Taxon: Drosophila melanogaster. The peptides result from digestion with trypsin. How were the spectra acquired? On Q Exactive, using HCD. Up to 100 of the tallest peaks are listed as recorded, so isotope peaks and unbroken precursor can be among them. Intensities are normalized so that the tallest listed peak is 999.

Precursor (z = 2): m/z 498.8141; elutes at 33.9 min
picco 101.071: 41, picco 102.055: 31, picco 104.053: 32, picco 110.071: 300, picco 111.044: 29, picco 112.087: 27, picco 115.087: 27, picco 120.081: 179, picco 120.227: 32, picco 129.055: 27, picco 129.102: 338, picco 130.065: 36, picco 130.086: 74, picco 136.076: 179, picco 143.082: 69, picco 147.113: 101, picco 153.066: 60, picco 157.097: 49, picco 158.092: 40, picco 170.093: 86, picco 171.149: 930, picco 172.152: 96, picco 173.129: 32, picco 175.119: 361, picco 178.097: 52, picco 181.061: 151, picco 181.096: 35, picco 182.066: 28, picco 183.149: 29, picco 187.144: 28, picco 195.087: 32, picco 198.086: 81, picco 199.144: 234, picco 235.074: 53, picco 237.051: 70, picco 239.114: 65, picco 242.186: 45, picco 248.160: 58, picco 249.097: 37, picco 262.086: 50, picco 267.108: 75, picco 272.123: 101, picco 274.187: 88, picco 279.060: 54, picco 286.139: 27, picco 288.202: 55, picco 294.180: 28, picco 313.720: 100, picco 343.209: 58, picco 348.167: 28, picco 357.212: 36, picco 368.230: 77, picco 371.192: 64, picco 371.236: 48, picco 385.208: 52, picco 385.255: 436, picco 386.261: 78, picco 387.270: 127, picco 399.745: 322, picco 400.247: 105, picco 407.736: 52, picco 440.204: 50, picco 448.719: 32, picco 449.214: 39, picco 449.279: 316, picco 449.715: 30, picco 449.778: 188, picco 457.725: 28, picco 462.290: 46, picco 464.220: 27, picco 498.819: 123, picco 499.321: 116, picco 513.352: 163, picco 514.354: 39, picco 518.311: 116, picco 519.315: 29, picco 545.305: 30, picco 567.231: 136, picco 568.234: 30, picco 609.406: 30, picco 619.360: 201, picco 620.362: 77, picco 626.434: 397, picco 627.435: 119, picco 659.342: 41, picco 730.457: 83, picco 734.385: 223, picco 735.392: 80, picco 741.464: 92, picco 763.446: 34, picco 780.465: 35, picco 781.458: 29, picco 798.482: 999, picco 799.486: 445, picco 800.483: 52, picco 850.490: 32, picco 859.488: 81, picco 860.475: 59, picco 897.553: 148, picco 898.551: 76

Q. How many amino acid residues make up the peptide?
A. Residue count: 9.

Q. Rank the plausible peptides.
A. VVGDLKPLR (prob. 99%)

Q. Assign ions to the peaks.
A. 112.087: immonium R-NH3 | 129.102: internal-VG-CO | 157.097: internal-VG | 158.092: y1-NH3 | 171.149: a2 | 172.152: a2 M+1 | 175.119: y1 | 199.144: b2 | 242.186: internal-LK | 272.123: internal-VGD | 286.139: internal-GDL | 288.202: y2 | 313.720: y5(2+) | 357.212: internal-DLK | 368.230: y3-NH3 | 371.192: b4 | 371.236: y6(2+) | 385.208: internal-VGDL | 385.255: y3 | 386.261: y3 M+1 | 399.745: y7(2+) | 400.247: y7(2+) M+1 | 449.279: y8(2+) | 449.778: y8(2+) M+1 | 513.352: y4 | 514.354: y4 M+1 | 609.406: y5-NH3 | 626.434: y5 | 627.435: y5 M+1 | 741.464: y6 | 780.465: y7-H2O | 781.458: y7-NH3 | 798.482: y7 | 799.486: y7 M+1 | 800.483: y7 M+2 | 897.553: y8 | 898.551: y8 M+1

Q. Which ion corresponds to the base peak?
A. Identity of m/z 798.482: y7 - the last 7 residues (GDLKPLR), charge 1+.